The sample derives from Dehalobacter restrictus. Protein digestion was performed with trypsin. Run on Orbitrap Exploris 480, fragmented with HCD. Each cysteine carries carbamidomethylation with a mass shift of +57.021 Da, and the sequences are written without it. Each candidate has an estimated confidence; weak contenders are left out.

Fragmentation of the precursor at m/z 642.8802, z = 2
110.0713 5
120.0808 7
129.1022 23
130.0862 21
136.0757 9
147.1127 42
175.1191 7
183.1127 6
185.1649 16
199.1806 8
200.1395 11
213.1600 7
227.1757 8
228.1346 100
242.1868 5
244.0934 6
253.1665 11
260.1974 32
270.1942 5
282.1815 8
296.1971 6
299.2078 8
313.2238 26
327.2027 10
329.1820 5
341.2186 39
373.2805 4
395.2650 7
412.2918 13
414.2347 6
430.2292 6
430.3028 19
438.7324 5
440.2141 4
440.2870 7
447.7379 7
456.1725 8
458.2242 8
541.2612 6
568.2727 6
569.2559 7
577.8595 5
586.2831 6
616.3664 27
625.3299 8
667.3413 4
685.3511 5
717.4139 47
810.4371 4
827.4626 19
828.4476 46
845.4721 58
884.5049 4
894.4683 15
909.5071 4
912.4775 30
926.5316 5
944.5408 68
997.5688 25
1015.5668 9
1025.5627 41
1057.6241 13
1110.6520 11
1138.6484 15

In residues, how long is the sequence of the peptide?
The peptide is 13 residues long.

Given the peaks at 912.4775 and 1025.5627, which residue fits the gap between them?
That is a gap of 113.0852, so it matches leucine or isoleucine (L/I) (residue mass 113.0841).

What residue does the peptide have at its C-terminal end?
K (lysine).

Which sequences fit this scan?
GGLLVQTGEGIIK
How sure: very high
Alternative assignments: nothing close

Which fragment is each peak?
129.1022 [y(1)-H2O], 130.0862 [y(1)-NH3], 147.1127 [y(1)], 185.1649 [LV-CO internal], 199.1806 [LL-CO internal], 200.1395 [a(3)], 213.1600 [LV internal], 227.1757 [LL internal], 228.1346 [b(3)], 242.1868 [y(2)-H2O], 244.0934 [GEG internal], 260.1974 [y(2)], 313.2238 [a(4)], 329.1820 [VQT internal], 341.2186 [b(4)], 373.2805 [y(3)], 412.2918 [y(4)-H2O], 414.2347 [y(8)-H2O^2+], 430.3028 [y(4)], 440.2870 [b(5)], 616.3664 [y(6)], 717.4139 [y(7)], 827.4626 [y(8)-H2O], 828.4476 [y(8)-NH3], 845.4721 [y(8)], 894.4683 [b(10)-H2O], 912.4775 [b(10)], 926.5316 [y(9)-H2O], 944.5408 [y(9)], 997.5688 [a(11)], 1025.5627 [b(11)], 1057.6241 [y(10)], 1110.6520 [a(12)], 1138.6484 [b(12)]

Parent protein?
Methionyl-tRNA formyltransferase (fmt, A0A857DIV6), residues 273 to 285.

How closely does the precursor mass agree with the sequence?
With a calculated m/z of 642.8797, the error comes to +0.7 ppm.

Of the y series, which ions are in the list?
y1, y2, y3, y4, y6, y7, y8, y9 and y10.